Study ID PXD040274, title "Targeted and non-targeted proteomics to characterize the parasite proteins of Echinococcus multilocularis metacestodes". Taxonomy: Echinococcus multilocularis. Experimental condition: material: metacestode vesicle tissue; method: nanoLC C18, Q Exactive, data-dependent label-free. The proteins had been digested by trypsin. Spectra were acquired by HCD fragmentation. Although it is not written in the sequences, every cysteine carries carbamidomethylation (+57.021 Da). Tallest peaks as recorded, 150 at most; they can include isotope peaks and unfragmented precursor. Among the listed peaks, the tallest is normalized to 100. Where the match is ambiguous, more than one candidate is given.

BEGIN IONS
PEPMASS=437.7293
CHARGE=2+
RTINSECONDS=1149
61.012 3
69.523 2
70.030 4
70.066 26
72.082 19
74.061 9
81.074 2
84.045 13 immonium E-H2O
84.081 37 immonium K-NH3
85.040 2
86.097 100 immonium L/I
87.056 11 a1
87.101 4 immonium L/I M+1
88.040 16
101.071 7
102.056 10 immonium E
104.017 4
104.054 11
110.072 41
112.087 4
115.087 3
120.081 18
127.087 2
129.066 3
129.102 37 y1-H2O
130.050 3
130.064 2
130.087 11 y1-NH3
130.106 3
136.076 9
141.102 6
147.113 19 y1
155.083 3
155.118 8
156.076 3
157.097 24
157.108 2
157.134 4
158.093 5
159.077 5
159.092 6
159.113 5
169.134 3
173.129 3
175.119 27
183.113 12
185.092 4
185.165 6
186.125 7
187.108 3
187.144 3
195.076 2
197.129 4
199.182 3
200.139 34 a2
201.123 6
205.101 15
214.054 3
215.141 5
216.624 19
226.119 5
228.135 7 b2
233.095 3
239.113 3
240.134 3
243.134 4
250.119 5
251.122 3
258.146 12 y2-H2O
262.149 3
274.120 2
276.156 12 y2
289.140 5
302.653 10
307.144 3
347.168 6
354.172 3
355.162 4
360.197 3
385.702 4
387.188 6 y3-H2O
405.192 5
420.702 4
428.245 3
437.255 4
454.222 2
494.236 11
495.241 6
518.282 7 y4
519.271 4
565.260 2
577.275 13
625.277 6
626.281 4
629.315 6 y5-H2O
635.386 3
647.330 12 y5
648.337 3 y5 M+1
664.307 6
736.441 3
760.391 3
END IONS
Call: NLELEEK [almost certain]
Formula: C37H63N9O15 | Theoretical neutral mass: 873.4444 Da | Precursor error: -0.4 ppm | Matched intensity: 39% | Protein: Dynactin subunit 1 (EmuJ_001179500, A0A068XU45) | Order not shown by the fragments: N1-L2, L4-E5